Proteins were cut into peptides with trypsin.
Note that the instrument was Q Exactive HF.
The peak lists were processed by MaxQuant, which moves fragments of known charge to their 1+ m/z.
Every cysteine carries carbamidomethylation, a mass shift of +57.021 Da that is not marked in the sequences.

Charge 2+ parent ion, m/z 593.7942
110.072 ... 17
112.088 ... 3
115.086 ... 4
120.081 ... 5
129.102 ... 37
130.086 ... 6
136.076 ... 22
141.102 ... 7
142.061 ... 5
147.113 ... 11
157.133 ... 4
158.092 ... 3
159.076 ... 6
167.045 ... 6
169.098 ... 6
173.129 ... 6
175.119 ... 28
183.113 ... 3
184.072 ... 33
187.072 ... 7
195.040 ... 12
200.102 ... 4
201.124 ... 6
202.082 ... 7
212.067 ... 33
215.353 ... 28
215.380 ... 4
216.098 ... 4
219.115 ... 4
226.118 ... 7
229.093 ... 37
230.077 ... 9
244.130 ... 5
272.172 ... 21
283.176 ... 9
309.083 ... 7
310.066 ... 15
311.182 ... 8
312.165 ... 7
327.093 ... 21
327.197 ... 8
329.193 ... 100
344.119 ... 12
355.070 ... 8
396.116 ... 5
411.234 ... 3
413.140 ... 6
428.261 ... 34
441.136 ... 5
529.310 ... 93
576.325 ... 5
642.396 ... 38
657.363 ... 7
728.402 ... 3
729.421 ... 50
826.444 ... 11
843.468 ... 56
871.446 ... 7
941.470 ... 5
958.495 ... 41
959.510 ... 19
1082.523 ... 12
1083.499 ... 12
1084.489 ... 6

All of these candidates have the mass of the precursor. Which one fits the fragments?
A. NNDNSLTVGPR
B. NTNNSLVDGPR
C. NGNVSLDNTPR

A
b and y ion matches: 11 for A, 4 for B and 2 for C.

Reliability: high, 99%
Fragment matches: 175.119 (y1 +R), 272.172 (y2 +P), 329.193 (y3 +G), 428.261 (y4 +V), 529.310 (y5 +T), 642.396 (y6 +L), 729.421 (y7 +S), 843.468 (y8 +N), 958.495 (y9 +D), 229.093 (b2 +NN), 344.119 (b3 +D), 158.092 (y1-NH3), 311.182 (y3-H2O), 312.165 (y3-NH3), 411.234 (y4-NH3), 826.444 (y8-NH3), 941.470 (y9-NH3), 212.067 (b2-NH3), 327.093 (b3-NH3), 441.136 (b4-NH3), 173.129 (int. SL-CO), 183.113 (int. SL-H2O), 184.072 (int. NS-H2O), 201.124 (int. SL), 202.082 (int. NS), 230.077 (int. ND), 112.088 (imm R-NH3)